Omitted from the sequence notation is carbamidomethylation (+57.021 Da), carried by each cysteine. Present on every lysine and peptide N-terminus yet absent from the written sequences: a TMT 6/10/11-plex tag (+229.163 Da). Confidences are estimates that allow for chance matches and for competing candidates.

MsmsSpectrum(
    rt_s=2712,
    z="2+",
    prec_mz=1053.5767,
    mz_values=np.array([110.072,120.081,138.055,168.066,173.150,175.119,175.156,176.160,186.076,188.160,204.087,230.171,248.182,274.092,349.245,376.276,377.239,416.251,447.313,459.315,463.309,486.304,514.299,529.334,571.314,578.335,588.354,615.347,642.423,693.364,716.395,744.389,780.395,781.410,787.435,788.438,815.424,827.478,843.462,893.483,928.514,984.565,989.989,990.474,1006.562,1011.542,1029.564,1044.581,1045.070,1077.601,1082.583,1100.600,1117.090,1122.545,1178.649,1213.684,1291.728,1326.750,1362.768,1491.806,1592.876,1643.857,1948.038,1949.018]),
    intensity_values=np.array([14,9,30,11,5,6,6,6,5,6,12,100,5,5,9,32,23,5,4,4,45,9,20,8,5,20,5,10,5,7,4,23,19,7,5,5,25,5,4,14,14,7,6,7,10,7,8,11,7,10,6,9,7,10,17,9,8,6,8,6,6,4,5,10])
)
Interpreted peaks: y1 +K (376.276), y2 +S (463.309), y3 +D (578.335), y4 +D (693.364), y5 +S (780.395), y6 +L (893.483), y7 +L (1006.562), y8 +A (1077.601), y9 +T (1178.649), y10 +L (1291.728), y11 +A (1362.768), y12 +E (1491.806), y13 +T (1592.876), b1 +F (377.239), b2 +H (514.299), b3 +T (615.347), b4 +E (744.389), b5 +A (815.424), b6 +L (928.514), b7 +T (1029.564), b8 +A (1100.600), b9 +L (1213.684), b10 +L (1326.750), b13 +SDD (1643.857), b7-H2O (1011.542), b8-H2O (1082.583), a1 (349.245), a2 (486.304), a4 (716.395), a5 (787.435), p-H2O++ (1044.581), p-NH3++ (1045.070), imm H (110.072), imm F (120.081), cleaved tag (230.171)
Peptide: FHTEALTALLSDDSK - high, 99%
Calculated monoisotopic mass: 2105.1410 Da
Cleavages seen: 14 of 14
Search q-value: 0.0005

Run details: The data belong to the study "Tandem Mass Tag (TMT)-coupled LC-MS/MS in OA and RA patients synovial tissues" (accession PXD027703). Organism(s): Homo sapiens. Sample conditions: run type: fraction series; material: synovial tissue; mixed groups: rheumatoid arthritis pools and osteoarthritis pools; extract: high pH reversed-phase peptide fraction. The peptides result from digestion with trypsin. The instrument in this experiment was Q Exactive; ions were fragmented by HCD.